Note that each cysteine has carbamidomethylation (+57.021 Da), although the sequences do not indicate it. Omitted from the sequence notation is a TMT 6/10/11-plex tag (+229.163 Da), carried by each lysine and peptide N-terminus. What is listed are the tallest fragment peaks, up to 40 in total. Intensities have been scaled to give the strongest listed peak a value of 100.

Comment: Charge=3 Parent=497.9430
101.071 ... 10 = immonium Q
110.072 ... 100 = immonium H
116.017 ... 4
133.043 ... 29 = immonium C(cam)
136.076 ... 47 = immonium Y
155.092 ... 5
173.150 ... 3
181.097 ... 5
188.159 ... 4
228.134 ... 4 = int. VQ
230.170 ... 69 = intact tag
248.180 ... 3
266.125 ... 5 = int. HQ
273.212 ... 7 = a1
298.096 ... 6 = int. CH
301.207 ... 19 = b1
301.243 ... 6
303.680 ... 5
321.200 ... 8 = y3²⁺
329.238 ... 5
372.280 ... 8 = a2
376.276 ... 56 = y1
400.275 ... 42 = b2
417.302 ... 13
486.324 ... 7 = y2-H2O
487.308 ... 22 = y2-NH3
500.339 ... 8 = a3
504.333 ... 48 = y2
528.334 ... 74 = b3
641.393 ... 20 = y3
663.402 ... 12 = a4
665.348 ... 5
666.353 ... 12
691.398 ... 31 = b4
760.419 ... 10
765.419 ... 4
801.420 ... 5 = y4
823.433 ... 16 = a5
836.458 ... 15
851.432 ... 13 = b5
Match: AVQYCHQK [99%]
Monoisotopic mass: 1490.8070 Da | Intensity explained: 87% | Bond coverage: 7 of 7 | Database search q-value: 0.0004 | Measured neutral mass: 1490.807 Da | Termini: one end was not made by the enzyme

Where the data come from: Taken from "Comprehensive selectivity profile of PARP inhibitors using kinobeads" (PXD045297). The material is from Homo sapiens. Kinobeads competition pull-down with PARP inhibitors (olaparib, talazoparib, niraparib) in a lysate mix of human cell lines and placenta, in a 9-point dose-response with TMT quantification. The aim is to find kinase off-targets of each inhibitor. Experimental condition: material: lysate mix of HEK293, K-562, HepG2 cells and placenta; method: kinobeads pull-down, TMT labelled. Proteins were digested with trypsin.